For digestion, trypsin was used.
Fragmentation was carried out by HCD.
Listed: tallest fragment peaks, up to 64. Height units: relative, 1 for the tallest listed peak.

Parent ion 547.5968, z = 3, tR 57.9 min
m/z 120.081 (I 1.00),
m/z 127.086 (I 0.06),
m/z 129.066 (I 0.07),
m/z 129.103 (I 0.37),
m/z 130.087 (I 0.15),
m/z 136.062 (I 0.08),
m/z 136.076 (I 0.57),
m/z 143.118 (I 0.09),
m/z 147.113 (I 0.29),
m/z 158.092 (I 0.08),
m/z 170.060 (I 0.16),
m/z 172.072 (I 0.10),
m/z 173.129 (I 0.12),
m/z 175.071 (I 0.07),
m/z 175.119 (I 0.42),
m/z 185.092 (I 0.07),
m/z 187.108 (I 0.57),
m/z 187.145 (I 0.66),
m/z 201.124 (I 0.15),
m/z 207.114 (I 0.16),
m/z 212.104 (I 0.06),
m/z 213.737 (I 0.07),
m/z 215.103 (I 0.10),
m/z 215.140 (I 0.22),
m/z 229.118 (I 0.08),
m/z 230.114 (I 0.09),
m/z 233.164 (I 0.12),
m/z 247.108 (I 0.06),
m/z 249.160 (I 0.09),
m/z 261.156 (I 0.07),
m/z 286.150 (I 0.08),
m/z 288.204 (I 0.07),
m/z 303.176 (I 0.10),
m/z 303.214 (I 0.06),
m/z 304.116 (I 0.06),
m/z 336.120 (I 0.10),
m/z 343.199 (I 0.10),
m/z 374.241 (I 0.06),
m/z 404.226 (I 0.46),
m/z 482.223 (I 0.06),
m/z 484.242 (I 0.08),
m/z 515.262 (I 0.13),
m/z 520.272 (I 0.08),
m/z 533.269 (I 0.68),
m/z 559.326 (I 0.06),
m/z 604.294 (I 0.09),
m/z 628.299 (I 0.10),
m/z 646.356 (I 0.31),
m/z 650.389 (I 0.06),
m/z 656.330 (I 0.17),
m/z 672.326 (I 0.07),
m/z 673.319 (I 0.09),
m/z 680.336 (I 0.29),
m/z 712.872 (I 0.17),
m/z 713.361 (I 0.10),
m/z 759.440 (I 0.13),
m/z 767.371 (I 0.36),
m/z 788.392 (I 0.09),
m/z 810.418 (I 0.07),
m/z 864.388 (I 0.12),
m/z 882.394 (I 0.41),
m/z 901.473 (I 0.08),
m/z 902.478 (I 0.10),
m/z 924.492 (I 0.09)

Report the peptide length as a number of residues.
Length: 14 residues.

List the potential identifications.
TLQTDSIDSFETQR (secure, 99%)

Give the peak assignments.
mz,ion
175.12,y1
303.18,y2
404.23,y3
533.27,y4
680.34,y5
767.37,y6
882.39,y7
215.14,b2
343.20,b3
158.09,y1-NH3
286.15,y2-NH3
515.26,y4-H2O
864.39,y7-H2O
628.30,b6-H2O
187.15,a2
173.13,int(SI-CO)
201.12,int(SI)
212.10,int(QT-H2O)
229.12,int(ID)
230.11,int(QT)
304.12,int(TDS)
120.08,immonium F

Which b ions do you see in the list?
b2 and b3.

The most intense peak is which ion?
The signal at m/z 120.081 corresponds to immonium F, namely the immonium ion of phenylalanine.

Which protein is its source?
Retinoblastoma-associated protein (RB1, P06400), residues 342 to 355.